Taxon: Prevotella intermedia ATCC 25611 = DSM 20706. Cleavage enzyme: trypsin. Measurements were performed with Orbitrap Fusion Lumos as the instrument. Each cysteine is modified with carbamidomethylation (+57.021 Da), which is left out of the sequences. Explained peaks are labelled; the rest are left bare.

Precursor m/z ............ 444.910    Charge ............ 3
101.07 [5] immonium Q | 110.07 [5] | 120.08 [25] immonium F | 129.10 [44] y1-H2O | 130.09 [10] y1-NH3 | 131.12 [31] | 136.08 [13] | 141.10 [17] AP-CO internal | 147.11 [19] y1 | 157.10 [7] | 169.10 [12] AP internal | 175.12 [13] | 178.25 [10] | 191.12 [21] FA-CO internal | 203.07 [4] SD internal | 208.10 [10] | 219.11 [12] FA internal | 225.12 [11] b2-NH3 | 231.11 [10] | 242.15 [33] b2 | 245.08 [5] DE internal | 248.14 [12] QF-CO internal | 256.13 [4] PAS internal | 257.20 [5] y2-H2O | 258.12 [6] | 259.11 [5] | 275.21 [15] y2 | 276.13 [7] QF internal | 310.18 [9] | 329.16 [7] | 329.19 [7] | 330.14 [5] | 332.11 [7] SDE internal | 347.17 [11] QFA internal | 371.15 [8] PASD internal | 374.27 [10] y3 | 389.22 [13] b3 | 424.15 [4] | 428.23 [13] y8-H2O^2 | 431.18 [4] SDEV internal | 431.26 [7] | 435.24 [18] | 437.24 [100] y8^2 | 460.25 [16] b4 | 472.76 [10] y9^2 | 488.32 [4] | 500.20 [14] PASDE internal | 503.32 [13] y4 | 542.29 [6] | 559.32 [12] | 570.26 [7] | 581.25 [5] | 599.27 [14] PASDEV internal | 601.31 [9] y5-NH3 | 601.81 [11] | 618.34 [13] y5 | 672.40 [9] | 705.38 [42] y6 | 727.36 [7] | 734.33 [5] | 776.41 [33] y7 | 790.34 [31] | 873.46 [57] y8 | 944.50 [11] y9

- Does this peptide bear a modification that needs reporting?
  No, there is none to report.

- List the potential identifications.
  IQFAPASDEVKK (high)

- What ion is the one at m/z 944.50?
  m/z 944.50 corresponds to y9, i.e. the last 9 residues (APASDEVKK), charge 1+.

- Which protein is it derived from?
  TonB-dependent receptor (CTM46_01515, A0A2D3LI43), residues 626 to 637 (other genes whose proteins hold it: 11).